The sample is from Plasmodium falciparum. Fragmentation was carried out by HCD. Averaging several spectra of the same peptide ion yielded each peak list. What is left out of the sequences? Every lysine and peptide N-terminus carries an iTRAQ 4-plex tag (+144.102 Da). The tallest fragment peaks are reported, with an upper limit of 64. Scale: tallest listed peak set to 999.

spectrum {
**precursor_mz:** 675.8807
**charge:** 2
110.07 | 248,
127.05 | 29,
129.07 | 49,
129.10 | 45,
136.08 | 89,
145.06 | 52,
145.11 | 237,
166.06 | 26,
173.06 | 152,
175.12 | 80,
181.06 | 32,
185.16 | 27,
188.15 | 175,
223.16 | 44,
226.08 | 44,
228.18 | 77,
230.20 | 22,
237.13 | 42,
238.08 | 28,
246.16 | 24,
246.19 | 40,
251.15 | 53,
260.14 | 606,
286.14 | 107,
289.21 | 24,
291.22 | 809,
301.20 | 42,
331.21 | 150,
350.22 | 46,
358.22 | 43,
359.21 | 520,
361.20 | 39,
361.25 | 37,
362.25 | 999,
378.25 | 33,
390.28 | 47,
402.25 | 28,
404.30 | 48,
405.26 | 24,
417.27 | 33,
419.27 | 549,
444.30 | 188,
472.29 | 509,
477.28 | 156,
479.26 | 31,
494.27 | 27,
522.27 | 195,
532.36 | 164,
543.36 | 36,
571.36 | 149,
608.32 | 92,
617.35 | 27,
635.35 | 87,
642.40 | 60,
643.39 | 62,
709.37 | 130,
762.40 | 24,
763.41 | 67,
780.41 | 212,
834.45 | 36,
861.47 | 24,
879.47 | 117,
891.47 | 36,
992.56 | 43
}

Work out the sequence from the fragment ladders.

The precursor's neutral mass is 1349.747 Da, given m/z 675.8807 and charge 2+.

Stepping through the y ions from the C-terminus, beginning from water plus a proton (19.018):
y1 291.22: +272.20 = K(+144.10)
y2 362.25: +71.03 = A
y3 477.28: +115.03 = D
y4 608.32: +131.04 = M
y5 709.37: +101.05 = T
y6 780.41: +71.04 = A
y7 879.47: +99.06 = V
y8 992.56: +113.09 = L/I
Between the last y ion and the whole peptide (MH+): 358.19 = a gap consistent with D + V, after taking off the terminal +144.10

We read the b series from the N-terminus, starting from a proton (1.007):
b1 260.14: +259.13 = D with the terminal +144.10
b2 359.21: +99.07 = V
b3 472.29: +113.08 = L/I
b4 571.36: +99.07 = V
b5 642.40: +71.04 = A

Calculated mass 1349.747 Da; matched peptide DVLVATMDAK. These steps cannot tell L from I.

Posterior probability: 0.99
Fragment assignments: 291.22 [y1], 362.25 [y2], 477.28 [y3], 608.32 [y4], 709.37 [y5], 780.41 [y6], 879.47 [y7], 992.56 [y8], 260.14 [b1], 359.21 [b2], 472.29 [b3], 571.36 [b4], 642.40 [b5], 762.40 [y6-H2O], 861.47 [y7-H2O], 331.21 [a2], 444.30 [a3], 543.36 [a4], 145.11 [cleaved tag]